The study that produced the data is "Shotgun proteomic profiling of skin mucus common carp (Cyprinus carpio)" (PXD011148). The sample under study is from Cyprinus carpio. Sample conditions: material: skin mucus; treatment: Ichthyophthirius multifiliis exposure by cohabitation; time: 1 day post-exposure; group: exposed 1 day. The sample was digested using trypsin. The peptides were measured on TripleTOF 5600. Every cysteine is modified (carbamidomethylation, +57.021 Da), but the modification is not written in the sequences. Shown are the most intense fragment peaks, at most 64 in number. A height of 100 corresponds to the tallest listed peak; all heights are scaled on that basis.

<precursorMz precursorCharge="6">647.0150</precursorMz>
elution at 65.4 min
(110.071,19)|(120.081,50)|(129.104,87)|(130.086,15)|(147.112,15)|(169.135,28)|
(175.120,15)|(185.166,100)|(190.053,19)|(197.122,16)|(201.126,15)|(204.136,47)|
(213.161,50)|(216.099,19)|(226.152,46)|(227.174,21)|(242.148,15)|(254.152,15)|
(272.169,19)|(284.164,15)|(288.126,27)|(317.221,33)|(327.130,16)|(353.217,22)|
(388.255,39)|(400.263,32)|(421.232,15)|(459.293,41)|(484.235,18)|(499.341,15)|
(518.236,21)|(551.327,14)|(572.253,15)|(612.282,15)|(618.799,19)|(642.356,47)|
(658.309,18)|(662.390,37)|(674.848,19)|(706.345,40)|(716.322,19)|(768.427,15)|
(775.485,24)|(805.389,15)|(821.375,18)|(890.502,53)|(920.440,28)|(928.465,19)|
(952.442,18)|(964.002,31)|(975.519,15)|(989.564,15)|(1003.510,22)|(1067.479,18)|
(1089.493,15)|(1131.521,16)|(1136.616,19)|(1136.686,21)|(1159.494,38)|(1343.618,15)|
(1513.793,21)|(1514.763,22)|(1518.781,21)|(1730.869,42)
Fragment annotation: 147.112 = y1 +K, 204.136 = y2 +G, 317.221 = y3 +L, 388.255 = y4 +A, 459.293 = y5 +A, 1518.781 = y14, 1730.869 = y16 +PD, 964.002 = y18++ +PV, 213.161 = b2 +LV, 129.104 = y1-H2O, 130.086 = y1-NH3, 185.166 = a2, 242.148 = int. ALG, 327.130 = int. PDN, 110.071 = imm(H), 120.081 = imm(F)
Candidate: LVLSQNEKEVHTSLFPKPVPDNPERYDTAIAALGK, probability 90%
Modifications: none; Formula: C174H278N46O54; Mass error: +1.1 ppm; Bonds covered: 9 of 34